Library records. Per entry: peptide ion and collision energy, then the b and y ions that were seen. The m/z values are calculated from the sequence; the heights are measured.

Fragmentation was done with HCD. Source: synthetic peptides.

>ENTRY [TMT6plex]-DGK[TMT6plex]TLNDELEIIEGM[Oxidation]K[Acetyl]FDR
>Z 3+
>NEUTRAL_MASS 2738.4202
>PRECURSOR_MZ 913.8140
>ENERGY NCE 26
m/z|norm. int.|ion
601.843|9999|b7^2
787.427|8500|b10^2
843.969|7597|b11^2
900.511|4699|b12^2
722.906|3798|b9^2
175.119|3601|y1
666.364|3501|b8^2
965.033|2900|b13^2
811.377|2600|y6
940.419|2600|y7
345.197|2300|b1
1053.503|1600|y8
487.308|1400|b5^2
544.329|1400|b6^2
1166.587|1000|y9
993.543|600|b14^2
1295.630|600|y10
290.146|500|y2
607.320|500|y4
1283.161|500|b18^2
1537.757|500|y12
430.766|400|b4^2
437.214|400|y3
380.242|300|b3^2
583.797|300|y9^2
1067.061|300|b15^2
527.255|200|y8^2

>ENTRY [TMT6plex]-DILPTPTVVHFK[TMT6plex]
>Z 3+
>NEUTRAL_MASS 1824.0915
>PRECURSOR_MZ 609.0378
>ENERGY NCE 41
m/z|norm. int.|ion
571.365|9999|b3
523.344|8197|y2
769.466|4499|b5
376.276|4299|y1
458.281|4299|b2
660.403|4299|y3
330.705|2600|y3^2
345.197|2199|b1
759.471|1500|y4
967.566|900|b7
668.418|700|b4
1066.635|400|b8
858.540|300|y5
1056.640|300|y7
380.239|200|y4^2
528.824|200|y7^2
959.588|200|y6
1165.703|200|b9

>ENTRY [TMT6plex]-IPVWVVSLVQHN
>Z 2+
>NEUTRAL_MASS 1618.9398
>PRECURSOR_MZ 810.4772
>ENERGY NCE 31
m/z|norm. int.|ion
343.254|9999|b1
270.120|5800|y2
1277.700|3000|y11
824.523|2800|b5
725.455|2400|b4
923.592|2300|b6
1222.776|2300|b9
1010.624|1999|b7
398.178|1800|y3
744.450|1500|b11^2
1350.835|1500|b10
497.247|1300|y4
539.375|1200|b3
1123.708|800|b8
1081.579|700|y9
796.431|600|y7
133.061|400|y1

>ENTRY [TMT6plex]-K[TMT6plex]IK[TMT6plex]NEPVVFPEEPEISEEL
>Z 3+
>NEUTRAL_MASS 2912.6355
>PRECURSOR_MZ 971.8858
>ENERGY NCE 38
m/z|norm. int.|ion
798.526|9999|b8^2
748.992|8900|b7^2
872.060|6401|b9^2
650.931|4699|b5^2
699.458|2700|b6^2
1049.629|1800|b12^2
985.108|1300|b11^2
132.102|1100|y1
586.410|1000|b4^2
587.428|800|b1
261.145|500|y2
1300.856|500|b5
1162.677|400|b14^2
529.389|300|b3^2
1171.813|300|b4
1496.977|300|b7
700.512|200|b2
816.399|200|y7
1057.770|200|b3
1596.045|200|b8
477.219|100|y4

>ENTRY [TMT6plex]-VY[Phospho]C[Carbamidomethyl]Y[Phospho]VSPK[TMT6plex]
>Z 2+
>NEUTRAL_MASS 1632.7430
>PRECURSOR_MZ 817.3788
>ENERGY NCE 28
m/z|norm. int.|ion
473.328|9999|y2
329.239|5297|b1
560.361|4399|y3
376.276|2500|y1
1074.397|2400|b5
572.268|1899|b2
1161.429|1800|b6
1305.519|1700|y7
1062.489|1200|y6
659.429|700|y4
975.329|600|b4
732.299|300|b3
902.459|300|y5